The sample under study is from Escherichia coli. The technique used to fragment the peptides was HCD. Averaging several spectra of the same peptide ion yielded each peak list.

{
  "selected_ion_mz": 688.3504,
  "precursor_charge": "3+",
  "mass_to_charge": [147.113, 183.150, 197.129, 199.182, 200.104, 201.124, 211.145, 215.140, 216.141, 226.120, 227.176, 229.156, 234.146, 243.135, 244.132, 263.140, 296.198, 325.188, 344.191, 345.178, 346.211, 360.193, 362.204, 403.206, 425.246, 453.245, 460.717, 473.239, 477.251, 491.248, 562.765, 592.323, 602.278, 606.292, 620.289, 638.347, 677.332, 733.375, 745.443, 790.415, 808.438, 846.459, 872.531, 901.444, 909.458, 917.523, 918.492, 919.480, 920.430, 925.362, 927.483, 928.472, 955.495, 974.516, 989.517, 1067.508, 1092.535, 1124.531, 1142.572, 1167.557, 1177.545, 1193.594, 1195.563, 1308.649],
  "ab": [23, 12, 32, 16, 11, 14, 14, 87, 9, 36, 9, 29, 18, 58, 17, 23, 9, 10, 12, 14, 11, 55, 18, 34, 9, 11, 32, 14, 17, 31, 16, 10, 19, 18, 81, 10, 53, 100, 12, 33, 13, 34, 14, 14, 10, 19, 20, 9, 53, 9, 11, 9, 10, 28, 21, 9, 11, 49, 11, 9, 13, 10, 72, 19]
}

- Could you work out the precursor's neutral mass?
  2062.029 Da, obtained as 3 × (m/z − 1.00728).

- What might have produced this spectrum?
  1) LELPSLQD[Methylthio]FGALLEEQSK (prob. 99%)

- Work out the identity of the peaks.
  y1 147.113 | a2 215.140 | a2 isotope 216.141 | y2 234.146 | b2 243.135 | y3-H2O 344.191 | y3-NH3 345.178 | y3 362.204 | y4-H2O 473.239 | y4 491.248 | y5-H2O 602.278 | y5 620.289 | y6 733.375 | y7 846.459 | y9 974.516

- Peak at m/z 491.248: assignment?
  m/z 491.248 is due to y4, that is, the last 4 residues (EQSK), charge 1+.

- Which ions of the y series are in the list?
  y1, y2, y3, y4, y5, y6, y7 and y9.